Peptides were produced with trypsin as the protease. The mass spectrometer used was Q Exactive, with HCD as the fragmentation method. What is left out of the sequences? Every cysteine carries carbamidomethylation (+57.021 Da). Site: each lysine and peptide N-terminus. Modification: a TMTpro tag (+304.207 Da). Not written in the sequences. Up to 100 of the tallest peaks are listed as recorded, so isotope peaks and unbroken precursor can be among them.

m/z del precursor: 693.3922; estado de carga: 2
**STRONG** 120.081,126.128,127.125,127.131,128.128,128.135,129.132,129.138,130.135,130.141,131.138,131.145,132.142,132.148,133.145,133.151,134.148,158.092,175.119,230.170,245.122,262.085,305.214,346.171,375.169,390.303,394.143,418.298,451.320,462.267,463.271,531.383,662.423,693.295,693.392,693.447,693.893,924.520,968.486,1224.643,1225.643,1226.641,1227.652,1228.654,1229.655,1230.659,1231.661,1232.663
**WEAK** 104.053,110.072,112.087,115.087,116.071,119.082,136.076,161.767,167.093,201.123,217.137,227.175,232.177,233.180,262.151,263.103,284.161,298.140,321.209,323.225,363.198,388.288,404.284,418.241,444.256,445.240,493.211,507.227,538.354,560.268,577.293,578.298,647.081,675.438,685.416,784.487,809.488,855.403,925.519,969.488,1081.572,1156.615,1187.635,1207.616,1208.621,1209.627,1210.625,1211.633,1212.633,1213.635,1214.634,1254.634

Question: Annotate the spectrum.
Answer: 175.119 y1 | 262.151 y2 | 363.198 y3 | 462.267 y4 | 577.293 y5 | 855.403 y7 | 968.486 y8 | 418.298 b1 | 531.383 b2 | 662.423 b3 | 809.488 b4 | 924.520 b5 | 158.092 y1-NH3 | 245.122 y2-NH3 | 346.171 y3-NH3 | 444.256 y4-H2O | 445.240 y4-NH3 | 560.268 y5-NH3 | 390.303 a1 | 693.392 precursor^2+ | 201.123 int. VT | 263.103 int. FD | 394.143 int. MFD | 493.211 int. MFDV | 507.227 int. IMFD | 104.053 imm. M | 112.087 imm. R-NH3 | 120.081 imm. F | 305.214 tag ion | 126.128 reporter | 127.125 reporter | 127.131 reporter | 128.128 reporter | 128.135 reporter | 129.132 reporter | 129.138 reporter | 130.135 reporter | 130.141 reporter | 131.138 reporter | 131.145 reporter | 132.142 reporter | 132.148 reporter | 133.145 reporter | 133.151 reporter | 134.148 reporter | 463.271 y4 iso1 | 578.298 y5 iso1 | 693.893 precursor^2+ iso1 | 925.519 b5 iso1 | 969.488 y8 iso1

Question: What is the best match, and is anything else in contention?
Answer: IIMFDVTSR
Match probability: 99%

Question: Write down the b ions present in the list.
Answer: b1, b2, b3, b4 and b5.

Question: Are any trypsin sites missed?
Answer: It has none.

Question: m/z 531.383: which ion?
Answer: At m/z 531.383 the ion is b2, which denotes the first 2 residues (II), charge 1+.

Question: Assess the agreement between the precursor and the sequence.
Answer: The calculated m/z equals 693.3927; accordingly, the error equals -0.8 ppm.